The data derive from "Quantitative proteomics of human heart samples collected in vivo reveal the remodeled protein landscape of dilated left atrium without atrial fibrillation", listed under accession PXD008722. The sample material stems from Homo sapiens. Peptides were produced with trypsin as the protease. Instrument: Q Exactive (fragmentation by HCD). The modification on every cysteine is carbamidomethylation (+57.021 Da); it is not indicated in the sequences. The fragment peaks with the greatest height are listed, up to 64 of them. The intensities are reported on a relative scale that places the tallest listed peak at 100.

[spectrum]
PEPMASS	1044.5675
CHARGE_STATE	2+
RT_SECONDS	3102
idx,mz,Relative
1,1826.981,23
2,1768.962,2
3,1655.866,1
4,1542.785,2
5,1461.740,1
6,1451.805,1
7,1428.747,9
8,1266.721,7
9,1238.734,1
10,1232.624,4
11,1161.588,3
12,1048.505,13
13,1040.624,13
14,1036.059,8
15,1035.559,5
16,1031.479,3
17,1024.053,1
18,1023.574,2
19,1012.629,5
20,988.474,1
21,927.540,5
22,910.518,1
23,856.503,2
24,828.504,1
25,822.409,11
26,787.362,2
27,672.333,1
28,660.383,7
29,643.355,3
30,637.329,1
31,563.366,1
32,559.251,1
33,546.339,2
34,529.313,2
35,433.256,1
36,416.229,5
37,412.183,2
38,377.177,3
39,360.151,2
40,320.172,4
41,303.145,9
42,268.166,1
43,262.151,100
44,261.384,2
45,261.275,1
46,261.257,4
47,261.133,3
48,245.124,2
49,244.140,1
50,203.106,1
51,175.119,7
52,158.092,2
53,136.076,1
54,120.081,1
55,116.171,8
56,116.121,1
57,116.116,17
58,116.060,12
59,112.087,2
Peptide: YRILNPVAIPEGQFIDSR, 99%
Modified residues: none
Mass error: +1.9 ppm
Cleavages seen: 12 of 17
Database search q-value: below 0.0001
Protein: Myosin-6 (MYH6, P13533)
Position in protein: 724-741
Organism: Homo sapiens
Annotation: immonium R-NH3 (112.087); immonium F (120.081); immonium Y (136.076); y1-NH3 (158.092); y1 (175.119); y2-H2O (244.140); y2-NH3 (245.124); y2 (262.151); int. PVA (268.166); b2-NH3 (303.145); b2 (320.172); y3-NH3 (360.151); y3 (377.177); int. PEGQ (412.183); b3-NH3 (416.229); b3 (433.256); b4-NH3 (529.313); b4 (546.339); int. PEGQF (559.251); y5 (637.329); b5-NH3 (643.355); b5 (660.383); int. PEGQFI (672.333); y7 (822.409); a7 (828.504); b7 (856.503); b8-NH3 (910.518); b8 (927.540); a9 (1012.629); y9-NH3 (1031.479); precursor-H2O++ (1035.559); precursor-NH3++ (1036.059); b9 (1040.624); y9 (1048.505); y10 (1161.588); y11 (1232.624); b11 (1266.721); y13 (1428.747); b13 (1451.805); y14 (1542.785); y15 (1655.866); y16 (1768.962); b16 (1826.981)